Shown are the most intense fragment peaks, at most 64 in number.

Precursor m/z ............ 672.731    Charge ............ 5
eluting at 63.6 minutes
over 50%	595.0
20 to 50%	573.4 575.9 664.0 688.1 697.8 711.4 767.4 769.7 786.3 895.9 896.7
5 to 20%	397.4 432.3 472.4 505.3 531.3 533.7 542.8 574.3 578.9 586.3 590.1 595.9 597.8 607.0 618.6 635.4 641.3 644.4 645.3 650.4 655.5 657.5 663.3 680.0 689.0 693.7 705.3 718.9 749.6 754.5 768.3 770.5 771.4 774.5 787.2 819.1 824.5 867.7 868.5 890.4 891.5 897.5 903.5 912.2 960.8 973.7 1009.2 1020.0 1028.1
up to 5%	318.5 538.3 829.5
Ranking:
1. TKEDVPGYNGPANPEGPVYSVPVKDNPPHER [0.99]
Mods: none; Molecular formula: C148H223N41O49; Intensity explained: 45%; Bonds covered: 15 of 30; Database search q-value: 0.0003; Measured neutral mass: 3358.619 Da; Residues whose order the peaks leave open: T1-V5, P6-Y8, P11-N13, P14-E15, P22-D25, P28-R31
Ion assignments:
531.3: b10++
538.3: y4
573.4: b5
574.3: b5 isotope
578.9: y15+++
595.0: y10++
597.8: y16+++
635.4: y5
644.4: y11++
688.1: y12++
749.6: y6
767.4: y21+++
786.3: y22+++
819.1: y14++
867.7: y15++
890.4: b8
891.5: b8 isotope
895.9: y16++
912.2: b18++
1009.2: y18++

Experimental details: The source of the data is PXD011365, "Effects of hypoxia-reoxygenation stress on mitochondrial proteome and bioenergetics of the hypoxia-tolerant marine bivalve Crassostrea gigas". Sample: Magallana gigas. Sample details: material: gill mitochondria; extract: phosphoprotein-enriched mitochondrial proteins. The protease used was trypsin. Method used for fragmentation: CID. MS2 resolution: low (0.5 m/z tolerance).